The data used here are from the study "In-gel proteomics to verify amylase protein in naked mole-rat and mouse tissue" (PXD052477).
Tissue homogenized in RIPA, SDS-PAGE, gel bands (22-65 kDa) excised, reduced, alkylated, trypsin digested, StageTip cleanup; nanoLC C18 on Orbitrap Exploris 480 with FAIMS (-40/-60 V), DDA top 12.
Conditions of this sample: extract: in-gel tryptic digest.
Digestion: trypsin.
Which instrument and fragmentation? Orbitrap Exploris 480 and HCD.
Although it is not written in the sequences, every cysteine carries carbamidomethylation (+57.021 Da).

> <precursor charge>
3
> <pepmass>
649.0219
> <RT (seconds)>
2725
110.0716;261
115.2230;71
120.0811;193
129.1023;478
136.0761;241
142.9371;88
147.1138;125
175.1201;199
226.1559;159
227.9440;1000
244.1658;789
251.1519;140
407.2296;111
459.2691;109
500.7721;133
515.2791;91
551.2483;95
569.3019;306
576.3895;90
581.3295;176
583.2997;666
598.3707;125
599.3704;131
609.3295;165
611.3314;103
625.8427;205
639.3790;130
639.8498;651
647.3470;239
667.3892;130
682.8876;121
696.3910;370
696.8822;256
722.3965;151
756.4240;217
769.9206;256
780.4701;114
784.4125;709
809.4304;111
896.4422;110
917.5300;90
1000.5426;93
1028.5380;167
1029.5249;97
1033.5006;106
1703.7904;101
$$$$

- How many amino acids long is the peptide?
  Its length is 15 residues.

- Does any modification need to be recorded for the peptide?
  No, there is none to report.

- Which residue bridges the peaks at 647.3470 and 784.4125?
  For a gap of 137.0655, the match is histidine (H), with residue mass 137.0589.

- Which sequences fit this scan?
  #1 DRVYIHPFHLLFYPK (99%)

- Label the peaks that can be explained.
  244.1658 [y2], 784.4125 [b6], 583.2997 [b9^2], 639.8498 [b10^2], 129.1023 [y1-H2O], 696.3910 [b11^2], 110.0716 [imm. H], 769.9206 [b12^2], 136.0761 [imm. Y], 647.3470 [b5], 756.4240 [a6], 120.0811 [imm. F], 581.3295 [y9^2], 1028.5380 [b8], 226.1559 [y2-H2O], 251.1519 [internal-IH], 667.3892 [y5], 147.1138 [y1], 780.4701 [y6], 407.2296 [y3], 459.2691 [y7^2], 1000.5426 [a8], 917.5300 [y7]

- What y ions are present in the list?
  y1, y2, y3, y5, y6, y7 and y9.

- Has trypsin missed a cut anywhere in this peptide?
  The count is 1, after R2.

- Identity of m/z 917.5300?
  What appears at m/z 917.5300 is y7, namely the last 7 residues (HLLFYPK), charge 1+.